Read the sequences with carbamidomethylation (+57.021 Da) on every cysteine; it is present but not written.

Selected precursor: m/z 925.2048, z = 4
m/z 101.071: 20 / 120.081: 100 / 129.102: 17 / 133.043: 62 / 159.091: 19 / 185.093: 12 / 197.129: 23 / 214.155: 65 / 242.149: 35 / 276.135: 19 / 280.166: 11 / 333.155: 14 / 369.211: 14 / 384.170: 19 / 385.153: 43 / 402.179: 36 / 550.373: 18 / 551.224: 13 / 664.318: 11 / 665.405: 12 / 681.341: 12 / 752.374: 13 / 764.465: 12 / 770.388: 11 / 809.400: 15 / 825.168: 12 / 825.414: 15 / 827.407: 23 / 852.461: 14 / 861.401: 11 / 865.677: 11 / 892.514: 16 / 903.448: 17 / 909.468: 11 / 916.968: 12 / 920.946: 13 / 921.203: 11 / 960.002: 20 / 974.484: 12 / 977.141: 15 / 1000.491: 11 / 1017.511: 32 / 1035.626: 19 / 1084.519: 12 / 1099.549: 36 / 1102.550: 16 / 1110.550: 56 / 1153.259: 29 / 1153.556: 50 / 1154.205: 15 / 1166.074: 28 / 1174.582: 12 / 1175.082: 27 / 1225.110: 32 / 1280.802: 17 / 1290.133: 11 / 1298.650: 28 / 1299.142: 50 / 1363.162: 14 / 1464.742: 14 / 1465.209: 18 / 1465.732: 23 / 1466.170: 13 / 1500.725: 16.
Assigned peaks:
- a1, 101.071
- immonium F, 120.081
- y1-H2O, 129.102
- immonium C(cam), 133.043
- immonium W, 159.091
- internal PS, 185.093
- a2, 214.155
- b2, 242.149
- internal FQ, 276.135
- internal GFQ, 333.155
- internal PSLA, 369.211
- b3-H2O, 384.170
- b3-NH3, 385.153
- b3, 402.179
- y4, 550.373
- y5, 665.405
- b6-H2O, 681.341
- b7-H2O, 752.374
- y6, 764.465
- b7, 770.388
- b8-H2O, 809.400
- b8, 827.407
- parent-NH3++++, 920.946
- parent-NH3++++ 13C, 921.203
- y17++, 960.002
- b9, 974.484
- y26+++, 1000.491
- y18++, 1017.511
- y9, 1035.626
- b10-H2O, 1084.519
- y29+++, 1099.549
- b10, 1102.550
- y19++, 1110.550
- y20-NH3++, 1166.074
- y20++, 1174.582
- y20++ 13C, 1175.082
- y21++, 1225.110
- y22-NH3++, 1290.133
- y22++, 1298.650
- y22++ 13C, 1299.142
Peptide call: QICPSLAGFQFTQWDSETHNESVSALVDKFKK - confident, 99%
Elemental formula: C165H249N43O52S; Calculated monoisotopic mass: 3696.7882 Da; Precursor mass error: +0.5 ppm; Intensity explained: 72%; Bond coverage: 16 of 31; Taxon: Homo sapiens; Measured neutral mass: 3696.790 Da

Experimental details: This one is from Homo sapiens. Conditions of this sample: extract: whole proteome; method: triplex SILAC (light/medium/heavy), basic reversed-phase fractionation, Q Exactive; silac mix: light DMSO, medium lenalidomide 1 uM, heavy lenalidomide 10 uM; fraction: 02. enzyme=trypsin. Fragmentation = HCD.